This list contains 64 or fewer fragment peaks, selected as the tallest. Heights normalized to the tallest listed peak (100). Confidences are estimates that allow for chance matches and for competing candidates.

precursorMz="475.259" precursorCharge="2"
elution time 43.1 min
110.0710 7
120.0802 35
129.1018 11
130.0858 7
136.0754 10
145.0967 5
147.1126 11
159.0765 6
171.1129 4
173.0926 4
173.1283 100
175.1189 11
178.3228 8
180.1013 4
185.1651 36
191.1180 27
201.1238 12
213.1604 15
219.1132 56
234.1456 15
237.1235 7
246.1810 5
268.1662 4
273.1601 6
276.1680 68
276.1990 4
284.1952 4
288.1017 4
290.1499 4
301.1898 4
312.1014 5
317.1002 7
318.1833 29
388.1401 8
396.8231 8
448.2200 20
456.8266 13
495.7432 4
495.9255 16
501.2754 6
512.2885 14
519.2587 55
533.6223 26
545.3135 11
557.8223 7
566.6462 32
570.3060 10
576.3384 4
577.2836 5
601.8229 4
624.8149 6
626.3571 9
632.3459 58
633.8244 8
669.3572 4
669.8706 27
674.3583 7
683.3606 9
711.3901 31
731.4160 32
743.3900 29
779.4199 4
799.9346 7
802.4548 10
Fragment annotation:
  175.1189 y1+
  276.1680 y2+
  448.2200 y4+
  519.2587 y5+
  632.3459 y6+
  731.4160 y7+
  802.4548 y8+
  219.1132 b2+
  318.1833 b3+
  674.3583 b7+
  191.1180 a2+
  171.1129 int(AV)
  185.1651 int(VI-CO)
  213.1604 int(VI)
  120.0802 imm(F)
Best hit: FAVIAGDTR
Estimated confidence: 0.99
Intensity explained: 46%
Bonds covered: 7 of 8
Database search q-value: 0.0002
Measured neutral mass: 948.503 Da
Stretches of unproven order: G6-D7

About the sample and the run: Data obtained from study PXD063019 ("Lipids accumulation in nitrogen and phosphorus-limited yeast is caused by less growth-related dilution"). The study covers Yarrowia lipolytica and Rhodotorula toruloides. Recorded for this sample: strain: IFO0880; material: cells; method: label-free data-dependent acquisition, Orbitrap Fusion Lumos. The protein sample was treated with trypsin for digestion. Dissociation method: HCD.